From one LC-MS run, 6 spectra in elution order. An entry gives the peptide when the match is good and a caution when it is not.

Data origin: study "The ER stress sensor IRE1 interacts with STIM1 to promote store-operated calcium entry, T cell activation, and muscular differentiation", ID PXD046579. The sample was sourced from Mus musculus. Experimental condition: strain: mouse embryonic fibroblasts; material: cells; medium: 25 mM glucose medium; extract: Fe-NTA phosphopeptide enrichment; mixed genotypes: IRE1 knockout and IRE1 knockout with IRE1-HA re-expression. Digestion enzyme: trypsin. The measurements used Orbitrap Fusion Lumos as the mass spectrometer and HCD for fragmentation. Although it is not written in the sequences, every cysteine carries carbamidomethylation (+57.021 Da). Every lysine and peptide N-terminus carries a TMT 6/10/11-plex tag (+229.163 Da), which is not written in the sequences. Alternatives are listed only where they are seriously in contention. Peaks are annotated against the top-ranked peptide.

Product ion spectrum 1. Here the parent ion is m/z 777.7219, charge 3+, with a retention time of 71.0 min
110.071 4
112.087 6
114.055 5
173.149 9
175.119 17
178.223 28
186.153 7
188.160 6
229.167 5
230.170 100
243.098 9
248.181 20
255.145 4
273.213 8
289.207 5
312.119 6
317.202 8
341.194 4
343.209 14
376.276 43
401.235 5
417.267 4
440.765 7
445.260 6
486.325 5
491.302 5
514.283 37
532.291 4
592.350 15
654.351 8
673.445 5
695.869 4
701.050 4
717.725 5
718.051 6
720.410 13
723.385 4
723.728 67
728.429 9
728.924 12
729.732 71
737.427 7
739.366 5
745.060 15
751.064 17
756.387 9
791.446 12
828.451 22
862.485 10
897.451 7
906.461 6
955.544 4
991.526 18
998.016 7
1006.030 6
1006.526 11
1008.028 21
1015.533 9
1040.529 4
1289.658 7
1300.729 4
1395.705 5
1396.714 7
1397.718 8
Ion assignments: 376.276 (y1 +K) | 491.302 (y2 +D) | 592.350 (y3 +T) | 720.410 (y4 +Q) | 791.446 (y5 +A) | 862.485 (y6 +A) | 991.526 (y7 +E) | 317.202 (b1 +S) | 445.260 (b2 +Q) | 1289.658 (y11-CH4SO) | 514.283 (b3-H3PO4) | 440.765 (b6-H3PO4^2) | 289.207 (a1) | 417.267 (a2) | 745.060 (prec-H3PO4^3) | 756.387 (prec-CH4SO^3) | 112.087 (imm. R-NH3) | 230.170 (intact tag)
Proposed peptide: SQS(ph)PLRGGM(ox)TEAAQTDK, 0.90; alternatively SQSPLRGGM(ox)T(ph)EAAQTDK, 0.10
The peaks do not settle the modification site.
Error: +4.1 ppm; Observed mass: 2330.144 Da; Stretches of unproven order: S3-T10

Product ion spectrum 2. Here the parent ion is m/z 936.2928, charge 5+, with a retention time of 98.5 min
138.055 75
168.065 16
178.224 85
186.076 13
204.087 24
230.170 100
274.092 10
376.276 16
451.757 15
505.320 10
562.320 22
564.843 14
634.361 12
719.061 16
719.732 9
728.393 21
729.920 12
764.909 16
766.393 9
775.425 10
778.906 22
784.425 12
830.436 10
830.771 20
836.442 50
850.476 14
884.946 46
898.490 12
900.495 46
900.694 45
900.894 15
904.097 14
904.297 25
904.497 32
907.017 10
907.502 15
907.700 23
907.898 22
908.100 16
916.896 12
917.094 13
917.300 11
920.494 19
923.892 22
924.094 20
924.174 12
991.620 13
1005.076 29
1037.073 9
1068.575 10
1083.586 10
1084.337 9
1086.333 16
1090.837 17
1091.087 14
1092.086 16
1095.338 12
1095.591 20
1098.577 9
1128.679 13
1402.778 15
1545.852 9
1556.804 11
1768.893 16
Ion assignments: 376.276 (y1 +K) | 505.320 (y2 +E) | 634.361 (y3 +E) | 991.620 (y4 +K) | 1128.679 (y5 +H) | 564.843 (y5^2) | 729.920 (y8^2 +QTT) | 1037.073 (y14^2) | 562.320 (b3 +GFQ) | 451.757 (b6^2 +PSR) | 1556.804 (b12) | 778.906 (b12^2) | 1768.893 (b14 +PD) | 884.946 (b14^2) | 1092.086 (b16^2 +GK) | 728.393 (b16^3) | 784.425 (b18^3 +PA) | 1005.076 (y14-CH4SO^2) | 1083.586 (b8-NH3) | 230.170 (intact tag)
Proposed peptide: GFQPSRPTAQQEPDGKPASS(ph)PVIM(ox)ASQTTHKEEK, 0.75; alternatively GFQPSRPTAQQEPDGKPAS(ph)SPVIM(ox)ASQTTHKEEK, 0.15
The peaks do not settle the modification site.
Observed mass: 4676.428 Da

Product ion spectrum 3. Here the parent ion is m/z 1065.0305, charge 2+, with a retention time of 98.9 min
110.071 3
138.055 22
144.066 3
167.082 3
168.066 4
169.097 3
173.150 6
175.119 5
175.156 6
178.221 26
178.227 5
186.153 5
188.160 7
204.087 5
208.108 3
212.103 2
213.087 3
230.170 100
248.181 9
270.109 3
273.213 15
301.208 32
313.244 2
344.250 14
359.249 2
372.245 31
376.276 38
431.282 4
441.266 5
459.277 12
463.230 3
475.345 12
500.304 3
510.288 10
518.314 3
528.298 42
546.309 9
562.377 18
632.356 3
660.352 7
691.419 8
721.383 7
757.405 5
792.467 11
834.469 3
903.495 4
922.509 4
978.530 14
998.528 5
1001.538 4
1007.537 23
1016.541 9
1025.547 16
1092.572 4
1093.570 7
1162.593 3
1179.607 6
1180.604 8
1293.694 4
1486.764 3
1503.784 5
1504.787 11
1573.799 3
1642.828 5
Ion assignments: 376.276 (y1 +K) | 475.345 (y2 +V) | 562.377 (y3 +S) | 691.419 (y4 +E) | 792.467 (y5 +T) | 978.530 (y7 +GE) | 1092.572 (y8 +N) | 1179.607 (y9 +S) | 1503.784 (y12 +PNL) | 301.208 (b1 +A) | 372.245 (b2 +A) | 459.277 (b3 +S) | 359.249 (y1-NH3) | 903.495 (y6-H2O) | 1486.764 (y12-NH3) | 441.266 (b3-H2O) | 528.298 (b4-H3PO4) | 273.213 (a1) | 344.250 (a2) | 431.282 (a3) | 212.103 (PN internal) | 230.170 (intact tag) | 1180.604 (y9 M+1)
Proposed peptide: AASS(ph)PNLSNGETESVK, 0.90; alternatively AASSPNLS(ph)NGETESVK, 0.10
The peaks do not settle the modification site.
Error: +0.4 ppm; Observed mass: 2128.046 Da; Stretches of unproven order: P5-L7, G10-E11

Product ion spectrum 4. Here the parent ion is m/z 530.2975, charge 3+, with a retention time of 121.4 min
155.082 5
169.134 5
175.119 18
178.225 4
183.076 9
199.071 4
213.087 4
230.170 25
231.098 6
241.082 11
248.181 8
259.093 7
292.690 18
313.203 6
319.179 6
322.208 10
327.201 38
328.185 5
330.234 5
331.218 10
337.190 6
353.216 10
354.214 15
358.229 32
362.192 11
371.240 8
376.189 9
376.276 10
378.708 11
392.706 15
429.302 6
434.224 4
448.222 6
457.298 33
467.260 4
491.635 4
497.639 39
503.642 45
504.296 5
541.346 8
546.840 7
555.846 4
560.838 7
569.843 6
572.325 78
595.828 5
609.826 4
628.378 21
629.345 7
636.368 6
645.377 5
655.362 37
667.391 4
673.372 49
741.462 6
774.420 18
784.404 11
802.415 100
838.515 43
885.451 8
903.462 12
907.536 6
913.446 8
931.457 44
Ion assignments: 175.119 (y1 +R) | 371.240 (y3 +PV) | 541.346 (y5 +GI) | 628.378 (y6 +S) | 741.462 (y7 +L) | 838.515 (y8 +P) | 331.218 (b1 +T) | 292.690 (b3^2 +PR) | 376.189 (b4^2 +S(ph)) | 609.826 (b9^2) | 354.214 (y3-NH3) | 907.536 (y9-H3PO4) | 327.201 (b4-H3PO4^2) | 504.296 (b8-H3PO4^2) | 560.838 (b9-H3PO4^2) | 497.639 (prec-H3PO4^3) | 230.170 (intact tag)
Proposed peptide: TPRS(ph)PLSGIPVR, 0.99
Error: +0.4 ppm; Observed mass: 1587.871 Da; Stretches of unproven order: P2-R3, G8-I9, P10-V11

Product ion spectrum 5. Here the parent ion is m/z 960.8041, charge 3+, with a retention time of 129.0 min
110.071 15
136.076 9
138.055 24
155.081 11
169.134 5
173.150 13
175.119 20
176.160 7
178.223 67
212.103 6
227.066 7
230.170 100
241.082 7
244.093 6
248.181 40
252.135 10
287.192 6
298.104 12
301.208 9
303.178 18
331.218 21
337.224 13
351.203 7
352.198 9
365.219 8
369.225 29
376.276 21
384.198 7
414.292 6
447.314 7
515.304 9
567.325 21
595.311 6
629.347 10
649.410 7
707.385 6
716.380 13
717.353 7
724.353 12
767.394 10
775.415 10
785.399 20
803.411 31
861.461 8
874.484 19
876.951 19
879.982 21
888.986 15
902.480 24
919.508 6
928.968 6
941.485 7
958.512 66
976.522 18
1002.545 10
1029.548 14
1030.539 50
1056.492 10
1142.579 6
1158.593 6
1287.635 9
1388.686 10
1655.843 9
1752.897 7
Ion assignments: 175.119 (y1 +R) | 369.225 (y3 +PP) | 567.325 (y5 +PT) | 1056.492 (y10) | 331.218 (b1 +T) | 515.304 (b3 +PS) | 629.347 (b4 +N) | 716.380 (b5 +S) | 803.411 (b6 +S) | 902.480 (b7 +V) | 1030.539 (b8 +Q) | 352.198 (y3-NH3) | 707.385 (y7-H3PO4) | 861.461 (y9-H3PO4) | 958.512 (y10-H3PO4) | 1029.548 (y11-H3PO4) | 1158.593 (y12-H3PO4) | 1287.635 (y13-H3PO4) | 1388.686 (y14-H3PO4) | 1655.843 (y17-H3PO4) | 1752.897 (y18-H3PO4) | 876.951 (y18-H3PO4^2) | 785.399 (b6-H2O) | 775.415 (a6) | 874.484 (a7) | 1002.545 (a8) | 155.081 (PG internal) | 252.135 (PPG internal) | 365.219 (PPGL internal) | 595.311 (PPGLTE internal) | 230.170 (intact tag)
Proposed peptide: TPSNSSVQPPGLTEEAPGPAS(ph)PTPPR, 0.98
Error: -0.0 ppm; Observed mass: 2879.390 Da; Stretches of unproven order: P2-S3, P9-A16, P17-S21, P22-T23

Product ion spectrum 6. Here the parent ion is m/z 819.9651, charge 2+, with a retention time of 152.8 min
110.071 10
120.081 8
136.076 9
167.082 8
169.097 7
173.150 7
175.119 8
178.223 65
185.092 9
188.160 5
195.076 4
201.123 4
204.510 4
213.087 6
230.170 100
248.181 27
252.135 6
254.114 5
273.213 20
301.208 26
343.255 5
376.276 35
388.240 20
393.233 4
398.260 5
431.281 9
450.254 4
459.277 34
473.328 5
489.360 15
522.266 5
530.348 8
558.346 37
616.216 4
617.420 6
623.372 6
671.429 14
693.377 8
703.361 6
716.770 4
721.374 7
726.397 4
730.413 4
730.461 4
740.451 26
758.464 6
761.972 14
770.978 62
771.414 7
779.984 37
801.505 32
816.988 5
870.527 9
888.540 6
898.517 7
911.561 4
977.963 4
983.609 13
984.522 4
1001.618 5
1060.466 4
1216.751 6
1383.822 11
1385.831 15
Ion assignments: 376.276 (y1 +K) | 489.360 (y2 +L) | 617.420 (y3 +Q) | 801.505 (y5 +PS) | 301.208 (b1 +A) | 388.240 (b2 +S) | 459.277 (b3 +A) | 558.346 (b4 +V) | 671.429 (b5 +I) | 870.527 (y6-H3PO4) | 983.609 (y7-H3PO4) | 740.451 (b6-H3PO4) | 273.213 (a1) | 431.281 (a3) | 530.348 (a4) | 770.978 (prec-H3PO4^2) | 167.082 (PS-H2O internal) | 185.092 (PS internal) | 230.170 (intact tag)
Proposed peptide: ASAVIS(ph)PSQLK, 0.95
Error: -0.2 ppm; Observed mass: 1637.916 Da; Stretches of unproven order: P7-S8